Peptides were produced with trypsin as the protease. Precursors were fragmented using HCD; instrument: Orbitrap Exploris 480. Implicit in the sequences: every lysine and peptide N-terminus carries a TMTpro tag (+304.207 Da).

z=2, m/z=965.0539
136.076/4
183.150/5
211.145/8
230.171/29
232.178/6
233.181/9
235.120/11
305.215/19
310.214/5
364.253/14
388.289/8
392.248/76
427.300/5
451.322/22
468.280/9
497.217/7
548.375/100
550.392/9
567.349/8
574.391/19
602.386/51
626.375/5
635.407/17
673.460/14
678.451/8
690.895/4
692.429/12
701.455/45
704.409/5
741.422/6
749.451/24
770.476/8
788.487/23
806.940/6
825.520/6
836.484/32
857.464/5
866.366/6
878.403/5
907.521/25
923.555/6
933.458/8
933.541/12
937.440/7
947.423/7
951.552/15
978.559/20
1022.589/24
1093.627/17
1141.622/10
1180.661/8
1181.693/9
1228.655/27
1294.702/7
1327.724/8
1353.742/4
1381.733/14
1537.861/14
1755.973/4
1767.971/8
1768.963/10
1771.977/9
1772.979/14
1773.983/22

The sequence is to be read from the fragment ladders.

The precursor, m/z 965.0539 with charge state 2+, has neutral mass 1928.093 Da.

y ions read from the C-terminal end; the starting point is water plus a proton (19.018):
y1 451.322: +432.304 = K(+304.21)
y2 548.375: +97.053 = P
y3 635.407: +87.032 = S
y4 692.429: +57.022 = G
y5 749.451: +57.022 = G
y6 836.484: +87.033 = S
y7 907.521: +71.037 = A
y8 978.559: +71.038 = A
y9 1141.622: +163.063 = Y
y10 1228.655: +87.033 = S
y11 1327.724: +99.069 = V
y13 1537.861: +210.137 = a gap, perhaps L/I + P
Beyond the last y ion, up to the whole peptide (MH+): 391.24 = S with the terminal +304.21

b series, read from the N-terminus, beginning at a proton (1.007):
b1 392.248: +391.241 = S with the terminal +304.21
b3 602.386: +210.138 = a gap, perhaps L/I + P
b4 701.455: +99.069 = V
b5 788.487: +87.032 = S
b6 951.552: +163.065 = Y
b7 1022.589: +71.037 = A
b8 1093.627: +71.038 = A
b9 1180.661: +87.034 = S
b? 1294.702: +114.041 = maybe N, or G + G
b? 1381.733: +87.031 = S
Subtract the last b ion from the whole peptide (MH+, less water): 529.36 = a gap, perhaps K(+304.21) + P

Together the steps give S<gap 210.138>VSYAASGGSPK, with each open stretch written as its mass.

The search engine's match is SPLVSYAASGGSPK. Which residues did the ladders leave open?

210.138: PL, 210.137 by calculation
Peptide mass: 1928.086 Da (calculated).

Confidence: near certain, 99%
Fragment annotation:
y1: 451.322
y2: 548.375
y3: 635.407
y4: 692.429
y5: 749.451
y6: 836.484
y7: 907.521
y8: 978.559
y9: 1141.622
y10: 1228.655
y11: 1327.724
y13: 1537.861
b1: 392.248
b3: 602.386
b4: 701.455
b5: 788.487
b6: 951.552
b7: 1022.589
b8: 1093.627
b9: 1180.661
b11: 1294.702
b12: 1381.733
b5-H2O: 770.476
b6-H2O: 933.541
a1: 364.253
a3: 574.391
a4: 673.460
a6: 923.555
a12: 1353.742
int. PL-CO: 183.150
int. PL: 211.145
int. PLV: 310.214
imm Y: 136.076
intact tag: 305.215